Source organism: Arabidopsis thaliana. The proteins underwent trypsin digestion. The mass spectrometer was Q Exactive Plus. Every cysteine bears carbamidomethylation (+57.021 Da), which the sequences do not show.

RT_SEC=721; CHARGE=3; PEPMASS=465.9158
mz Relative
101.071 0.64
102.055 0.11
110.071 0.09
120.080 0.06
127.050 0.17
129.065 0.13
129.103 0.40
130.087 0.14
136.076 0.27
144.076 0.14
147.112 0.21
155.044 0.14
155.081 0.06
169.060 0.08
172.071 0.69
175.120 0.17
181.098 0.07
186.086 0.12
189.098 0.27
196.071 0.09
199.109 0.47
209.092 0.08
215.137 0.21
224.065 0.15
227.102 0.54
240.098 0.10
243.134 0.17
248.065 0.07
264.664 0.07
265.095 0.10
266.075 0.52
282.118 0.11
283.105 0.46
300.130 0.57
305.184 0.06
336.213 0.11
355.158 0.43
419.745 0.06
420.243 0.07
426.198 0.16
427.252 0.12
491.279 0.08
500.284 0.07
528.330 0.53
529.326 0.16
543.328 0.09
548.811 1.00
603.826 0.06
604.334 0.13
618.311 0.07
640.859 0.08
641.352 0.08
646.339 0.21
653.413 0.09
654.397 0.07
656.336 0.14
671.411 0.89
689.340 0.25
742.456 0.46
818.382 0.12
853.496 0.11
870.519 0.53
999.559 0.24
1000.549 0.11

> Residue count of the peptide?
Residues: 13.

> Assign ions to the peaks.
immonium Q: 101.071
immonium E: 102.055
y1-H2O: 129.103
y1-NH3: 130.087
a2: 144.076
y1: 147.112
b2-NH3: 155.044
b2: 172.071
int. GQ: 186.086
int. PE-CO: 199.109
int. PE-H2O: 209.092
int. PE: 227.102
b3-H2O: 282.118
b3-NH3: 283.105
b3: 300.130
y3: 305.184
y6²⁺: 336.213
int. QPE: 355.158
int. PEQA: 426.198
y8-NH3²⁺: 427.252
y9-H2O²⁺: 491.279
y9²⁺: 500.284
y10²⁺: 548.811
y11-H2O²⁺: 603.826
y11-NH3²⁺: 604.334
y12²⁺: 641.352
y6-H2O: 653.413
y6-NH3: 654.397
y6: 671.411
y7: 742.456
y8-NH3: 853.496
y8: 870.519
y9: 999.559

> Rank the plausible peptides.
NGQPEQAPLRGTK
Estimated probability: 0.99

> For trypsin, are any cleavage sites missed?
No cut occurred after R10, so the count is 1.

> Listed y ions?
y1, y3, y6, y7, y8, y9, y10 and y12.

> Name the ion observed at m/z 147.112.
The ion y1 gives the peak at m/z 147.112; it corresponds to the last residue (K), charge 1+.